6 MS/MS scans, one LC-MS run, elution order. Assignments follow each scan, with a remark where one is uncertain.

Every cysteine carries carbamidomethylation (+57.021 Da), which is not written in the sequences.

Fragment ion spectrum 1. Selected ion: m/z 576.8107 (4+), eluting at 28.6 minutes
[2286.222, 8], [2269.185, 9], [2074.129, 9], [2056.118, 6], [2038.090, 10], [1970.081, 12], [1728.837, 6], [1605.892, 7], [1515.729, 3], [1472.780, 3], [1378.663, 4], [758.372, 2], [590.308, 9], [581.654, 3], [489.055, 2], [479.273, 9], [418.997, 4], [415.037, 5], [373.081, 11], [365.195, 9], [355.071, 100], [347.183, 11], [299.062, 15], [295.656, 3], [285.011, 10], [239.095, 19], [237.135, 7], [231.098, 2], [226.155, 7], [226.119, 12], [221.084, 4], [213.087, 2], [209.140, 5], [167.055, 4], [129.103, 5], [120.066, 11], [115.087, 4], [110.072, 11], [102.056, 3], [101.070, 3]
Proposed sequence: HVQPQPQPKPQVQLHVQSQT, 0.90
Calculated mass: 2303.2135 Da
Bond coverage: 7 of 19
Order not shown by the fragments: H1-V2, P4-Q5, P6-L14, V16-Q17, S18-Q19
Interpreted peaks:
imm. Q 101.070
y1-H2O 102.056
imm. H 110.072
y1 120.066
a2 209.140
y2-NH3 231.098
b2 237.135
b5^2 295.656
b3-H2O 347.183
b3 365.195
b15^3 581.654
b5 590.308
y13-NH3 1472.780
b14 1605.892
b17 1970.081

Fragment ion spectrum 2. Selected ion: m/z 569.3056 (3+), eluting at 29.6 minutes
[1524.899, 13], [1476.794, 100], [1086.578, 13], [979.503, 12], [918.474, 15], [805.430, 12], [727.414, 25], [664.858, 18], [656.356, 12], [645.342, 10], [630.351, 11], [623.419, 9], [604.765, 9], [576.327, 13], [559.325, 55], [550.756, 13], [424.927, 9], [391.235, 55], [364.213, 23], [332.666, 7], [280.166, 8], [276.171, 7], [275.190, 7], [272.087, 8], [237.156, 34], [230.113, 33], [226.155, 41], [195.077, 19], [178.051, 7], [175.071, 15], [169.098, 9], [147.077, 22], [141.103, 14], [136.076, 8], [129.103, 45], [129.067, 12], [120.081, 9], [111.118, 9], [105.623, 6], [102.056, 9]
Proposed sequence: TQPRGPPASSPAPAPKF, 0.90
Calculated mass: 1704.8948 Da
Bond coverage: 5 of 16
Order not shown by the fragments: T1-Q2, P3-A8, P11-A12, P13-A14, P15-F17
Interpreted peaks:
imm. F 120.081
PA-CO internal 141.103
SS-CO internal 147.077
PA internal 169.098
SS internal 175.071
PK internal 226.155
b2 230.113
y2-H2O 276.171
y5^2 280.166
y7^2 364.213
y3 391.235
y5 559.325
PRGPPA internal 576.327
y7 727.414
b8 805.430
b10 979.503
y15 1476.794

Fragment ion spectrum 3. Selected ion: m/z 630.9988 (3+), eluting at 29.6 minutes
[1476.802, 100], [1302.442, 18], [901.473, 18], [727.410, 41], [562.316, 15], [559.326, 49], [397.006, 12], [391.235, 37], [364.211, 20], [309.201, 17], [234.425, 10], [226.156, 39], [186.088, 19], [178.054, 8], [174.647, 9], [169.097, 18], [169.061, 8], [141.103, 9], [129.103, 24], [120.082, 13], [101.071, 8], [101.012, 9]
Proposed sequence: ANTQPRGPPASSPAPAPKF, 0.90
Calculated mass: 1889.9748 Da
Bond coverage: 6 of 18
Order not shown by the fragments: A1-N2, T3-Q4, P5-A10, P13-A14, P15-A16, P17-F19
Interpreted peaks:
imm. Q 101.071
imm. F 120.082
PA-CO internal 141.103
b2-NH3 169.061
PA internal 169.097
b2 186.088
PK internal 226.156
y7^2 364.211
y3 391.235
y5 559.326
y7 727.410
y9 901.473
y15 1476.802

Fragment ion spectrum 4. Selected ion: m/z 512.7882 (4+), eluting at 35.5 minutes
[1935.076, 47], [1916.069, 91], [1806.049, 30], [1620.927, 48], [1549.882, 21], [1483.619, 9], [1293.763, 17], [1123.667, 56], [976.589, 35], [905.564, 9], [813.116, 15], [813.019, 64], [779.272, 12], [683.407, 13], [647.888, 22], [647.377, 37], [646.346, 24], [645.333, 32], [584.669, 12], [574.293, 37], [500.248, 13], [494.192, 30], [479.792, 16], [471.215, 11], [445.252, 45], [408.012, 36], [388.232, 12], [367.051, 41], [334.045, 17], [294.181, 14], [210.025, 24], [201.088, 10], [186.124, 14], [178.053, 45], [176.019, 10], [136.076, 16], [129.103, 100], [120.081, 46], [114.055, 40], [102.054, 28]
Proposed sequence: (+42.01)-AEGKAGGAAGLFAKQVQKKF, 0.75; else AEGK(+42.01)AGGAAGLFAKQVQKKF, 0.15
Same sequence; the site is what is uncertain.
Interpreted peaks for the leading candidate:
imm. E 102.054
b1 114.055
imm. F 120.081
y2 294.181
y11^2 647.377
y7 905.564
y8 976.589
y9 1123.667
y11 1293.763
y15 1549.882
y16 1620.927
y18 1806.049
y19 1935.076

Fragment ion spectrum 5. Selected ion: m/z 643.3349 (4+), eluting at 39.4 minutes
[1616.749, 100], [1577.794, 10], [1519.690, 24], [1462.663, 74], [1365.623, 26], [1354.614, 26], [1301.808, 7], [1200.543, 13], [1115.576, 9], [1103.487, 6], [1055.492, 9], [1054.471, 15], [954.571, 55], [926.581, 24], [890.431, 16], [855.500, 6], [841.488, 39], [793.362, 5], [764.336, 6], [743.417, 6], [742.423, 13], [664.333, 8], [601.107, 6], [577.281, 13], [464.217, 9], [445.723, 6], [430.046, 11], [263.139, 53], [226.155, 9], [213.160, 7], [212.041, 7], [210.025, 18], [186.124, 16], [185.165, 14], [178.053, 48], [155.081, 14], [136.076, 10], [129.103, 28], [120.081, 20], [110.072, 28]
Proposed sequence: VLSSRQLGLPGPPDVPDHAAYHPF, 0.90
Calculated mass: 2569.3078 Da
Bond coverage: 9 of 23
Order not shown by the fragments: V1-L2, S3-G8, P13-D14, P16-H22, P23-F24
Interpreted peaks:
imm. H 110.072
imm. F 120.081
imm. Y 136.076
PG internal 155.081
a2 185.165
b2 213.160
y2 263.139
PGPPD internal 464.217
y10^2 577.281
b8 841.488
a9 926.581
b9 954.571
y9 1054.471
y12 1365.623
y13 1462.663
y14 1519.690
y15 1616.749

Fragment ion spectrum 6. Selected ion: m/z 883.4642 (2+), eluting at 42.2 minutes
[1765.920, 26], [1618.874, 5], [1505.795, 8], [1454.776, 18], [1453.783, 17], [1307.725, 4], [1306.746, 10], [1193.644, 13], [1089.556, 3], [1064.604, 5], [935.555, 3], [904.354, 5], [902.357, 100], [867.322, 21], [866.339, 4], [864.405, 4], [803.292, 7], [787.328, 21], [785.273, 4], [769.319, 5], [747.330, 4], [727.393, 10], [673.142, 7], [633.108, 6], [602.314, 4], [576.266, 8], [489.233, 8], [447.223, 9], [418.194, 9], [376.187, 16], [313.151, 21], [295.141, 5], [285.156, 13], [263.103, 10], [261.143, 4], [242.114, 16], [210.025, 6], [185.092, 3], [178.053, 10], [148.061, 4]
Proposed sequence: SPGAPGPLTLKEVEELE, 0.90
Calculated mass: 1764.9145 Da
Bond coverage: 7 of 16
Order not shown by the fragments: S1-P2, P5-L8, T9-K11, E12-E15
Interpreted peaks:
y1 148.061
b2 185.092
b3 242.114
y2 261.143
a4 285.156
b4-H2O 295.141
b4 313.151
y13^2 727.393
y6 747.330
y9 1089.556
y13 1453.783
y13 M+1 1454.776
b15 1505.795
b16 1618.874
p 1765.920

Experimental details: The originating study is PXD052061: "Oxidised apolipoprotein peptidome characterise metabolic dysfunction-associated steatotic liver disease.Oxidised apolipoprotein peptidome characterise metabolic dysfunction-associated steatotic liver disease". Material from Homo sapiens was analysed. Serum extracted with two acetonitrile-based methods (low molecular weight proteomics with trypsin digestion; endogenous peptidomics); untargeted LC-MS/MS on Q Exactive, label free, analysed with PEAKS. The sample: material: serum. No protease was added before measurement. The mass spectrometer was Q Exactive.